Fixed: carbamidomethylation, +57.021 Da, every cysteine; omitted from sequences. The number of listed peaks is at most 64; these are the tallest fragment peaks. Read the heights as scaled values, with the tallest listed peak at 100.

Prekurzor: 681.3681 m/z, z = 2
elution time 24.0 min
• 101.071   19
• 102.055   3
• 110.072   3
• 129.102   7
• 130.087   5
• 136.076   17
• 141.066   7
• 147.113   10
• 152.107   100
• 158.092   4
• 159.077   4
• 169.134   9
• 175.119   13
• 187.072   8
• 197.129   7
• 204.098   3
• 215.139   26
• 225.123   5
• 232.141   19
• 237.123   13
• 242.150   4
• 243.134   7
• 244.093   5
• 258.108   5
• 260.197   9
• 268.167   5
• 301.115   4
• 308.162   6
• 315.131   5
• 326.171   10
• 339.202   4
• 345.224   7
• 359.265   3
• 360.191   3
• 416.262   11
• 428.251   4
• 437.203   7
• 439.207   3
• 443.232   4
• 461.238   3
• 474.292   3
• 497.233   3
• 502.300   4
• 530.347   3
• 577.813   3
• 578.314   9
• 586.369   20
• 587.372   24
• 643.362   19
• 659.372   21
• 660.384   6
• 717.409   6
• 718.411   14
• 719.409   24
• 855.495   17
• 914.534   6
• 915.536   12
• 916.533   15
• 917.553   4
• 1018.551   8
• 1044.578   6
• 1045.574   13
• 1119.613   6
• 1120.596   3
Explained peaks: 102.055 -> a1 | 129.102 -> y1-H2O | 130.087 -> y1-NH3 | 136.076 -> Y immonium | 147.113 -> y1 | 215.139 -> a2 | 225.123 -> b2-H2O | 243.134 -> b2 | 260.197 -> y2 | 301.115 -> internal AND | 326.171 -> b3-H2O | 359.265 -> y3 | 428.251 -> y7^2 | 443.232 -> internal TYK[Crotonyl]-H2O | 461.238 -> internal TYK[Crotonyl] | 474.292 -> y4 | 497.233 -> internal K[Crotonyl]AND | 659.372 -> y6 | 855.495 -> y7 | 1018.551 -> y8 | 1119.613 -> y9
Call: ELTYK[Crotonyl]ANDVLK
Confidence in the match: almost certain
Mods: crotonylation on K5
Monoisotopic mass: 1360.7238 Da
Error: -1.6 ppm
Matched intensity: 27%
Backbone bonds with an ion: 8 of 10
Protein: Phosphoribosylaminoimidazole-succinocarboxamide synthase (purC, P0A7D9)
Residues: 153-163
Species: Escherichia coli
Observed mass: 1360.722 Da
Order not fixed by the main ion series: E1-L2, A6-N7

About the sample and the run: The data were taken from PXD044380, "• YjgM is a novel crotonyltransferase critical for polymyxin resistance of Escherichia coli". This one is from Escherichia coli. Enzymatic digestion was performed using trypsin. Instrument used: Q Exactive. Fragmentation used: HCD.